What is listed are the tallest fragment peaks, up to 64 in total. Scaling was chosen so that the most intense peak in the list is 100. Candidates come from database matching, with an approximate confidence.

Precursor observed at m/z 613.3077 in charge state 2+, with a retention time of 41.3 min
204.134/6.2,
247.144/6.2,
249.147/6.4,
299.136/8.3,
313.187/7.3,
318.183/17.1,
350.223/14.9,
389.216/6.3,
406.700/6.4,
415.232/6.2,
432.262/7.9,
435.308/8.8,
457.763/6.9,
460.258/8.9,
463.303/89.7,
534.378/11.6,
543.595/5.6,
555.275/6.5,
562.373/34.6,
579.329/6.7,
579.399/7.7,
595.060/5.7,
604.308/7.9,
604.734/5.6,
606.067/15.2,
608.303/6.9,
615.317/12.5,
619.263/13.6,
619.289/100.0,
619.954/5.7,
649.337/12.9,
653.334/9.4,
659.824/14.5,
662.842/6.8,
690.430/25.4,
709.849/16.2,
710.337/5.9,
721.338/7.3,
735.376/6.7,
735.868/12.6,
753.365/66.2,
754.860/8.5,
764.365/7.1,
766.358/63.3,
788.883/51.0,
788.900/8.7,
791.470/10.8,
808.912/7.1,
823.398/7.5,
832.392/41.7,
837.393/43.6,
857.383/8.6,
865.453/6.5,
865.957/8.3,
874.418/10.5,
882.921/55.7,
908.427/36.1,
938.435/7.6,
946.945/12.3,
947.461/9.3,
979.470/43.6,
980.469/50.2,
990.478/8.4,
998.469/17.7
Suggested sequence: FVAAAFPSAC(cam)GK
Chance of being right: 99%
Not ruled out: none
PTMs: carbamidomethylation on C10 | Matched intensity: 35% | Cleavages seen: 6 of 11 | Measured neutral mass: 1224.601 Da | Residues whose order the peaks leave open: F1-V2, P7-C10, G11-K12
What each peak is: y2 at 204.134, b2 at 247.144, internal-VAAA at 313.187, b3 at 318.183, b4 at 389.216, a5 at 432.262, b5 at 460.258, precursor-18^2 at 604.308, y6 at 619.289, y7 at 766.358, y8 at 837.393, y9 at 908.427, y10 at 979.470, y10+i at 980.469

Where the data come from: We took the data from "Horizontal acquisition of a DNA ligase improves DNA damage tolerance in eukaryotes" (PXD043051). This one is from Adineta vaga. The sample: material: whole animal soluble protein extract. The proteins had been digested by trypsin. The mass spectrometer was timsTOF Pro.